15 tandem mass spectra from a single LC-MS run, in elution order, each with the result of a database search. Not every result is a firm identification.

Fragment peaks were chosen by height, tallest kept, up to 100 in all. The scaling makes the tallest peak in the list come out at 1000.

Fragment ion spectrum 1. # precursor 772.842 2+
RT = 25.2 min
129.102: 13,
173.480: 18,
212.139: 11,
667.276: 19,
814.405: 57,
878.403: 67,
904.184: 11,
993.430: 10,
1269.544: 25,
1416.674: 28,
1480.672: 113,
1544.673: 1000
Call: FM[Oxidation]KEDFDVDHFV, probability 0.60
Identified fragments:
ion	m/z
y7	878.403
y8	993.430
b5	667.276
prec	1544.673

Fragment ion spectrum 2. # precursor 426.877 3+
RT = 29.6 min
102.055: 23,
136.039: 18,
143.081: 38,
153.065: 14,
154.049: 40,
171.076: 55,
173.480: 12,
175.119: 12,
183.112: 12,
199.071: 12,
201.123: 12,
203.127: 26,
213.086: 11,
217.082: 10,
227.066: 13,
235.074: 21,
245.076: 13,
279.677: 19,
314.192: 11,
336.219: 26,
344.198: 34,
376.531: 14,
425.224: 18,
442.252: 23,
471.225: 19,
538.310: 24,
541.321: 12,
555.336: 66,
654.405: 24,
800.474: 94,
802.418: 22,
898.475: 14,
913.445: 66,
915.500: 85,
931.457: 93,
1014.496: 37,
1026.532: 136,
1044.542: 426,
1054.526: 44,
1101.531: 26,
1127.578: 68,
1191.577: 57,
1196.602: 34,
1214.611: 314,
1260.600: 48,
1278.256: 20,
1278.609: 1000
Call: SM[Oxidation]EDEVQRRL, probability 0.95
Formula: C50H87N17O20S; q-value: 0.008; Species: Homo sapiens
Identified fragments:
ion	m/z
y5^2+	336.219
y6	800.474
y7	915.500
y8	1044.542
y9	1191.577
b2	235.074
y4-NH3	555.336
y5-NH3	654.405
y7-NH3	898.475
y8-H2O	1026.532
y9-CH4SO	1127.578
b2-CH4SO	171.076
prec	1278.609
imm E	102.055

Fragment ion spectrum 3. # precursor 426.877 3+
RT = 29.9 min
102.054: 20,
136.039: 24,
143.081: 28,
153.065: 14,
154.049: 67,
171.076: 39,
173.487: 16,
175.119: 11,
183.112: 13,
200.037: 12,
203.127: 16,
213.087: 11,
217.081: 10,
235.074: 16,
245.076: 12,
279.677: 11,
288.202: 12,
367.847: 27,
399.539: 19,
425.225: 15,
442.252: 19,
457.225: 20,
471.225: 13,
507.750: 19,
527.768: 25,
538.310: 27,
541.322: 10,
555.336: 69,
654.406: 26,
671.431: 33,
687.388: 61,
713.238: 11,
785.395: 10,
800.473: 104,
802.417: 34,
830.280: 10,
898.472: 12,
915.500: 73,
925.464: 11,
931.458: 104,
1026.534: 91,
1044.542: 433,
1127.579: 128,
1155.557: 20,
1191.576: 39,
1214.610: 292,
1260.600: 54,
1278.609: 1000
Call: SM[Oxidation]EDEVQRRL, probability 0.98
Formula: C50H87N17O20S; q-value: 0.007; Species: Homo sapiens
Identified fragments:
ion	m/z
y2	288.202
y5	671.431
y6	800.473
y7	915.500
y8	1044.542
y9	1191.576
b2	235.074
y4-NH3	555.336
y5-NH3	654.406
y7-NH3	898.472
y8-H2O	1026.534
y9-CH4SO	1127.579
b2-CH4SO	171.076
prec	1278.609
imm E	102.054

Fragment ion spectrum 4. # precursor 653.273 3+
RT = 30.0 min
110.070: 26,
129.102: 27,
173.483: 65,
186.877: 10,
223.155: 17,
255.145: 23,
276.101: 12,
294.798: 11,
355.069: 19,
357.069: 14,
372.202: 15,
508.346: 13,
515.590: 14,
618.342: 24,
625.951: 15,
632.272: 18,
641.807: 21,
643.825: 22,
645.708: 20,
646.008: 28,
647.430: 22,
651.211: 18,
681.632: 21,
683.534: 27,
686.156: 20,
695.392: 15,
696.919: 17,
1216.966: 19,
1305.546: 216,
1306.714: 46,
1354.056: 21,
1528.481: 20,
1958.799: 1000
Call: not identified

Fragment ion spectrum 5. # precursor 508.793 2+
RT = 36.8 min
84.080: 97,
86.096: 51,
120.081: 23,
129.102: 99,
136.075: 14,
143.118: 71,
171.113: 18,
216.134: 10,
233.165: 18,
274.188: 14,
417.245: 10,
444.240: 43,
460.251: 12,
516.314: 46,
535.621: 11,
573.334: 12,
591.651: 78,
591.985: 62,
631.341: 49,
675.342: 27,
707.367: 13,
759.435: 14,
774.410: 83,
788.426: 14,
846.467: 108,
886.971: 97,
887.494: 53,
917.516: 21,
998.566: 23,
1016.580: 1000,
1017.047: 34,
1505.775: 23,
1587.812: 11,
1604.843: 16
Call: no peptide assigned

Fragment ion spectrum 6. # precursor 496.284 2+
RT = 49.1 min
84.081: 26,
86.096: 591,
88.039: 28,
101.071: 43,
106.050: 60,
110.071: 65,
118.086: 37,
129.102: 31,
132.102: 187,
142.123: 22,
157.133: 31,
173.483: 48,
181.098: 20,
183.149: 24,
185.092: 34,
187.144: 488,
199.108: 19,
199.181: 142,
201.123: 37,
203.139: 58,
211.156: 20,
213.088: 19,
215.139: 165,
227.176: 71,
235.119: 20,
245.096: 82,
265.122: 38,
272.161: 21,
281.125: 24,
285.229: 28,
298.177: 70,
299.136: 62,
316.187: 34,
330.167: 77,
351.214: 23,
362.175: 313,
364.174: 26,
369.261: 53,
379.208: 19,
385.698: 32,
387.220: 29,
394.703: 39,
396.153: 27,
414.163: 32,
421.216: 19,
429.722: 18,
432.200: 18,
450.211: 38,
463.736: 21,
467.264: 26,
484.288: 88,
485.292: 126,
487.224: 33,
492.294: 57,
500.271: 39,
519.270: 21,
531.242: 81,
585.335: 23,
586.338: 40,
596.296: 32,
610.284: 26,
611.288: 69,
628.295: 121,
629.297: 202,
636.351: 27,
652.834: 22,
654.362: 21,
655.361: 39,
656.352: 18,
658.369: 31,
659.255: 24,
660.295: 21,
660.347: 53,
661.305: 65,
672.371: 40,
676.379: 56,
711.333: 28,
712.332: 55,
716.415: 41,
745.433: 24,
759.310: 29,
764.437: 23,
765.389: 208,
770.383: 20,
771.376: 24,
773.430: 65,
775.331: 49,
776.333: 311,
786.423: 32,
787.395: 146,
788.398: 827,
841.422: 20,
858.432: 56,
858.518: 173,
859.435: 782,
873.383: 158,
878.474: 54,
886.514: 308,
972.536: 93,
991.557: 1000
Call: LLGAHPSPLS, probability 0.90
Formula: C45H74N12O13; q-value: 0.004; Species: Homo sapiens
Identified fragments:
ion	m/z
y1	106.050
y3	316.187
y5	500.271
y8	765.389
y9	878.474
b2	227.176
b5	492.294
b7	676.379
b8	773.430
b8^2+	387.220
b9	886.514
y1-H2O	88.039
y2-H2O	201.123
y3-H2O	298.177
b7-H2O	658.369
a2	199.181
a8	745.433
a9	858.518
prec	991.557
int(LGAH)	379.208
imm L/I	86.096
imm H	110.071
Probably co-isolated: TIDPSNPM[Oxidation]V, 2+, precursor 495.24. Ions: y1 118.086, b2 215.139, y2 265.122, b3 330.167, y3 362.175, b6 628.295, y7 775.331

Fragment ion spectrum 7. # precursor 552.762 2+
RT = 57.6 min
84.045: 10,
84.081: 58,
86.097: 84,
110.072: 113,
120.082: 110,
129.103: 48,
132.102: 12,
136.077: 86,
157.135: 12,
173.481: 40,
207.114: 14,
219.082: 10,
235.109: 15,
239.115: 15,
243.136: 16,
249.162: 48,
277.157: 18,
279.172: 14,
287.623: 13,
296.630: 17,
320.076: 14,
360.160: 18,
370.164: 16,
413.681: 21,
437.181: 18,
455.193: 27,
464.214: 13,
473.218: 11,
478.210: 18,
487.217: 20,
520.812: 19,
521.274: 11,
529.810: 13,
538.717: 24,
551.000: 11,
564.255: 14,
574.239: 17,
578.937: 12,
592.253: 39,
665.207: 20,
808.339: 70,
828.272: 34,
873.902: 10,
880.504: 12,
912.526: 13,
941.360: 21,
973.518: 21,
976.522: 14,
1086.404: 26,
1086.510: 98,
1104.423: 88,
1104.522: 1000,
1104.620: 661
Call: HTSEHFSFL, probability 0.95
Formula: C51H69N13O15; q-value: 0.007; Species: Homo sapiens
Identified fragments:
ion	m/z
y1	132.102
y2	279.172
b2	239.115
b4	455.193
b5	592.253
b5^2+	296.630
b6^2+	370.164
b7^2+	413.681
b8^2+	487.217
b4-H2O	437.181
b5-H2O	574.239
b5-H2O^2+	287.623
b7-H2O	808.339
b8-H2O^2+	478.210
a5	564.255
prec	1104.522
imm E-H2O	84.045
imm L/I	86.097
imm H	110.072
imm F	120.082

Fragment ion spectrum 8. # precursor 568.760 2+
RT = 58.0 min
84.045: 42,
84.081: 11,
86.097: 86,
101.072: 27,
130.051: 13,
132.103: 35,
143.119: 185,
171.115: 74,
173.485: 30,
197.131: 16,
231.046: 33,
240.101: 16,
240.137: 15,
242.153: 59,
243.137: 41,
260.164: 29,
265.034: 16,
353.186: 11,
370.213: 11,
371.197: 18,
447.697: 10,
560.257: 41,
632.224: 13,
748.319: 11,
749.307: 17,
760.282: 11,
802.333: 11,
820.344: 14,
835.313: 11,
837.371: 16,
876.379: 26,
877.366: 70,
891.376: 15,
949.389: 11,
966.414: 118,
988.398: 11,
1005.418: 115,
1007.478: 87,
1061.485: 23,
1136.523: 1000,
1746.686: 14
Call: EIMNM[Oxidation]NQQL, probability 0.50; EIM[Oxidation]NMNQQL, probability 0.45
The site of the modification is ambiguous.
Species: Homo sapiens
Identified fragments, assuming the first:
ion	m/z
y1	132.103
y2	260.164
y8	1007.478
b2	243.137
b6	749.307
b7	877.366
b8	1005.418
y2-H2O	242.153
y3-H2O	370.213
y3-NH3	371.197
b8-NH3	988.398
prec-NH3^2+	560.257
prec	1136.523
imm E-H2O	84.045
imm L/I	86.097
imm Q	101.072

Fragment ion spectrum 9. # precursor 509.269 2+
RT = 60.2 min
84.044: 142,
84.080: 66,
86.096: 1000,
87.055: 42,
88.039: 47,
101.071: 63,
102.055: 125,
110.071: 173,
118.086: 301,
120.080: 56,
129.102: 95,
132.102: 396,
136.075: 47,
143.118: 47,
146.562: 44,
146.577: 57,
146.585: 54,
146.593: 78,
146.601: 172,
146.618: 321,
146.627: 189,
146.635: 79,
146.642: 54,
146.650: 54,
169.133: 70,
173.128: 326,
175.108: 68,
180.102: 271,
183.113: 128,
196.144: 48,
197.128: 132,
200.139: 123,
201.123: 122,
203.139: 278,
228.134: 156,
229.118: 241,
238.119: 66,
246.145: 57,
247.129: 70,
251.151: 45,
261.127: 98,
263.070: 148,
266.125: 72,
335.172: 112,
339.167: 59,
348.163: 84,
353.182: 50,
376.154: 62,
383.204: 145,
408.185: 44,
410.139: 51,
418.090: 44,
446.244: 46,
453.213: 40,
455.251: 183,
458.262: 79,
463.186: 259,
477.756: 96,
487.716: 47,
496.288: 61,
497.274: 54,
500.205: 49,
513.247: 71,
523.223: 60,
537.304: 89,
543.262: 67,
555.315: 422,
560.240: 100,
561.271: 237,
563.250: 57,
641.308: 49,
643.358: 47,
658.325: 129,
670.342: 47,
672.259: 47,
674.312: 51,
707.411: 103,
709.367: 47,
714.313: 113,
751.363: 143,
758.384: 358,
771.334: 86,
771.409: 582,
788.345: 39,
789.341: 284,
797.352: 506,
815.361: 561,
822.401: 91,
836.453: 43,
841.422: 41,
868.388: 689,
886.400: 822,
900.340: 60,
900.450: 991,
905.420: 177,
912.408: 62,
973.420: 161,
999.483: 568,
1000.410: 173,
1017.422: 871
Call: unassigned
Several fragments fit a peptide of similar m/z: SLM[Oxidation]DPPGTAL, 2+, precursor 509.25. Ions: y1 132.102, b2 201.123, y2 203.139, y5 458.262, b4 463.186, y6 555.315, b5 560.240, y7 670.342, b7 714.313, b8 815.361, b9 886.400

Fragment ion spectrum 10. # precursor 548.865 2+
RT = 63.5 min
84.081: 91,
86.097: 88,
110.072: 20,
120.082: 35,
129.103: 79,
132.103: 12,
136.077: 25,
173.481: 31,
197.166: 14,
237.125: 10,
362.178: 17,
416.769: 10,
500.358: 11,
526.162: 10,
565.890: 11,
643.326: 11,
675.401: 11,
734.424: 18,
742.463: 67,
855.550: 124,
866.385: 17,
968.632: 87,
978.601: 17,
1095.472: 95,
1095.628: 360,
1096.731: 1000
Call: KLLNQVRLL, probability 0.98
Formula: C50H93N15O12; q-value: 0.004; Species: Homo sapiens
Identified fragments:
ion	m/z
y1	132.103
y4	500.358
y6	742.463
y7	855.550
y8	968.632
prec	1096.731
imm K-NH3	84.081
imm L/I	86.097

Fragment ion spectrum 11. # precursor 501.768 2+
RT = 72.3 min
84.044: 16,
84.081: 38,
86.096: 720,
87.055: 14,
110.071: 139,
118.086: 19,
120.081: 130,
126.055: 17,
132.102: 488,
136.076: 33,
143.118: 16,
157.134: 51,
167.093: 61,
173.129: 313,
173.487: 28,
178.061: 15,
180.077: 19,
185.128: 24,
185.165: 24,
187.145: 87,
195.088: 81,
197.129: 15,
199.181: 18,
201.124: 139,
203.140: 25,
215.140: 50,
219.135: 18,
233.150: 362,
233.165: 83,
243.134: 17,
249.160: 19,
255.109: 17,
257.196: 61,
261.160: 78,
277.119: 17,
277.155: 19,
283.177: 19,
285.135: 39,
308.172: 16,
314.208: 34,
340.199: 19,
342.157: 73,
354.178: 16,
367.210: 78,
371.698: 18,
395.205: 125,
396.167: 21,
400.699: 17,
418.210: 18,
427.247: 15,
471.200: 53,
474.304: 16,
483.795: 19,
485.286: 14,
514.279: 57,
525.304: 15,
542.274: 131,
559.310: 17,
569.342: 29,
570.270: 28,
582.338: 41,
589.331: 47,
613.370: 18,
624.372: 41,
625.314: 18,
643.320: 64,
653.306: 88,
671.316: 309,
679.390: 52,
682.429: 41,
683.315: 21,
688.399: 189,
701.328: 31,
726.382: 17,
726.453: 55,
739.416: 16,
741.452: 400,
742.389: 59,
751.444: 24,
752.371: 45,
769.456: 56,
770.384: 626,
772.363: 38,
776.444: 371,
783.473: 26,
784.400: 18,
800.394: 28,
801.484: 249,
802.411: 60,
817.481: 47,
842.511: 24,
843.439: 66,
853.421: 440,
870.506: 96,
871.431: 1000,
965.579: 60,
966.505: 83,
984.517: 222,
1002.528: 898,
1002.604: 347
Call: SLGHFEVTI, probability 0.95
Formula: C46H71N11O14; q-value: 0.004; Species: Homo sapiens
Identified fragments:
ion	m/z
y1	132.102
y2	233.150
y7	802.411
b2	201.124
b4	395.205
b5	542.274
b6	671.316
b7	770.384
b8	871.431
y2-H2O	215.140
y3-H2O	314.208
y7-H2O	784.400
b6-H2O	653.306
b7-H2O	752.371
b8-H2O	853.421
a2	173.129
a4	367.210
a5	514.279
a6	643.320
a7	742.389
a8	843.439
prec	1002.528
int(GH-CO)	167.093
int(GH)	195.088
int(FE)	277.119
int(HF)	285.135
int(LGH)	308.172
int(GHF)	342.157
int(GHFE)	471.200
imm E-H2O	84.044
imm L/I	86.096
imm H	110.071
imm F	120.081

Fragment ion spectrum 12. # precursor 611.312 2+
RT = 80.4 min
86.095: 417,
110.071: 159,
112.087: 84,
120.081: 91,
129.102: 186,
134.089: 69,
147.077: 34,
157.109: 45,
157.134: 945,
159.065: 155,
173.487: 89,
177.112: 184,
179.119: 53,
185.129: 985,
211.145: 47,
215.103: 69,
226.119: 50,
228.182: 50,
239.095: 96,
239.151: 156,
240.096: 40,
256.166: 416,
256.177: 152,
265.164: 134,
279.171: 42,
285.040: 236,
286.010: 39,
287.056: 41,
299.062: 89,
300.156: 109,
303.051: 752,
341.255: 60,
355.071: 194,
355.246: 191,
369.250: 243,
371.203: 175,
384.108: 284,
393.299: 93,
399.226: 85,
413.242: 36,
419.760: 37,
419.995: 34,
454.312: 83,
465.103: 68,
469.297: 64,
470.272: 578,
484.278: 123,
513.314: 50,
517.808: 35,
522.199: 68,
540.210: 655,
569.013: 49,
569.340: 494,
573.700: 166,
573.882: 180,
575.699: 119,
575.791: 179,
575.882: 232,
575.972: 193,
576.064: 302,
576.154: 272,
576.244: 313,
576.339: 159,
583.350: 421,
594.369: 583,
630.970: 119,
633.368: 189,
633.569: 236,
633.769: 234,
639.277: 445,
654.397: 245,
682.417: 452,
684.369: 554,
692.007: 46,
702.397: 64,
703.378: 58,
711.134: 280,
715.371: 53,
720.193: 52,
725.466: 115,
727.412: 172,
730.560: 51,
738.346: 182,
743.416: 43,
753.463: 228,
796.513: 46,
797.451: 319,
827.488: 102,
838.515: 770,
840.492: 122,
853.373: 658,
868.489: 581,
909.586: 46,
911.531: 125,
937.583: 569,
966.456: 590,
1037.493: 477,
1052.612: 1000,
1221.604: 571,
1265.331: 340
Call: IAALDYGRDDL, probability 0.65
Identified fragments:
ion	m/z
y6	738.346
y7	853.373
y8	966.456
y9	1037.493
b2	185.129
b3	256.166
b4	369.250
b5	484.278
a2	157.134
a4	341.255
int(ALD)	300.156
imm L/I	86.095
imm R-NH3	112.087

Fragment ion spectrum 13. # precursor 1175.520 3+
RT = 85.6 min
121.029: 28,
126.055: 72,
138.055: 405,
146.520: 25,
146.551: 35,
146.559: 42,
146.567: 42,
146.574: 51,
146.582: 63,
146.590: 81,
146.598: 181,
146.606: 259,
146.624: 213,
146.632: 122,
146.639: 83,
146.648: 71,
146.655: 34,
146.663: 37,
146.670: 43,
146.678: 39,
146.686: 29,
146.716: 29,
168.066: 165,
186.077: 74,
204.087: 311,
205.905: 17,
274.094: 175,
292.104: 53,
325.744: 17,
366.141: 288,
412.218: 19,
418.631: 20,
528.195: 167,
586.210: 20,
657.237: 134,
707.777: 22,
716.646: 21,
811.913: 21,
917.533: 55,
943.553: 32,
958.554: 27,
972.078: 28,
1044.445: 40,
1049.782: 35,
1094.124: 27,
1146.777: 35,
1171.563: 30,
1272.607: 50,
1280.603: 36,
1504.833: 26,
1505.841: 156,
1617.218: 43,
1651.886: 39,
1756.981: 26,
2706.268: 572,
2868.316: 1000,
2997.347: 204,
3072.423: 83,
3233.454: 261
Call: no confident match

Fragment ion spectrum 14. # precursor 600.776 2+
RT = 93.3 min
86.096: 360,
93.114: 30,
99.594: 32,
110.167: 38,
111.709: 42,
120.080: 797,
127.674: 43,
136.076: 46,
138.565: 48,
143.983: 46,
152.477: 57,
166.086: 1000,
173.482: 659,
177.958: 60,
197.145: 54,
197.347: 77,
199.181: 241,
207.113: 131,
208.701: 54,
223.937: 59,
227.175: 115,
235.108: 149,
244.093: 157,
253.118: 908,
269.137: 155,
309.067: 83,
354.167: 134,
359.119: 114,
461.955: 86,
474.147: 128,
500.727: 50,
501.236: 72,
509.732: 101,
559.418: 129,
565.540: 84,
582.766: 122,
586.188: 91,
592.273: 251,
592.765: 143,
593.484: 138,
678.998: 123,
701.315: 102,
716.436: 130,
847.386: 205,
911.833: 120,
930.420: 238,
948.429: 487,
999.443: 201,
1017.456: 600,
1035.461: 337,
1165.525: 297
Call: LLDDQDFTSF, probability 0.95
Formula: C54H77N11O20; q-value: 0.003; Species: Homo sapiens
Identified fragments:
ion	m/z
y1	166.086
y2	253.118
y3	354.167
y4	501.236
b2	227.175
b7	847.386
b8	948.429
b9	1035.461
y2-H2O	235.108
b8-H2O	930.420
b9-H2O	1017.456
a2	199.181
int(DQ)	244.093
int(DDQ)	359.119
int(DDQD)	474.147
imm L/I	86.096
imm F	120.080

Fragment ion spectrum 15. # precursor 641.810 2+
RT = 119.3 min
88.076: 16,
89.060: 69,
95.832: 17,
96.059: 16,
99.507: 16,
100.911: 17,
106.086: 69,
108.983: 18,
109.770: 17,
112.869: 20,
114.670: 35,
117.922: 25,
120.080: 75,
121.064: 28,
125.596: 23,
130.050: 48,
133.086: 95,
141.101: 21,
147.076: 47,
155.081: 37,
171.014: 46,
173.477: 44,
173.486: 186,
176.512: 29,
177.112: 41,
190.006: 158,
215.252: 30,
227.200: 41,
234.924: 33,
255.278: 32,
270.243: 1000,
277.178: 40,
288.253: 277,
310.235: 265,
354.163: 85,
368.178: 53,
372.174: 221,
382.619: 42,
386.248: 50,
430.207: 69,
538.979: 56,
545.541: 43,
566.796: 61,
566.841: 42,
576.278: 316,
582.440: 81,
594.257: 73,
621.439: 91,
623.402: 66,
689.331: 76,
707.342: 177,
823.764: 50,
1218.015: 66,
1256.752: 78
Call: unknown

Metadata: Species sampled: Homo sapiens. Conditions of this sample: run type: fraction series; strain: SK-N-MC expressing HLA-A*02:01; material: cells; health: Ewing sarcoma; treatment: untreated; extract: HLA class I peptides (bb7.2 immunoprecipitation); fraction: 6. The peptides were not produced by a protease digestion step. Instrument for these spectra: Orbitrap Fusion.